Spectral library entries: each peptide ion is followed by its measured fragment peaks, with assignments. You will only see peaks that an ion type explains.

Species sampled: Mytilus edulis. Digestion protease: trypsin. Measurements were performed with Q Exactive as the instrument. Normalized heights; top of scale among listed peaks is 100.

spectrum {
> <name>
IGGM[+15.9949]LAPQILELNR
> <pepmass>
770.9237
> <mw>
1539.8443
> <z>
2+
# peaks
143.117  2.51 (a2)
171.112  4.71 (b2)
175.119  11.40 (y1)
228.133  12.99 (b3)
262.085  13.72 (int. GGM[+15.9949])
339.202  5.08 (int. PQI)
375.168  12.32 (b4)
402.243  7.94 (y3)
424.252  2.62 (b5-CH4SO)
495.288  9.66 (b6-CH4SO)
531.291  6.99 (y4)
644.369  6.19 (y5)
757.457  6.10 (y6)
965.536  3.08 (y8-NH3)
982.566  100.00 (y8)
1053.603  25.44 (y9)
1166.676  9.06 (y10)
}
Confidence: good, 90%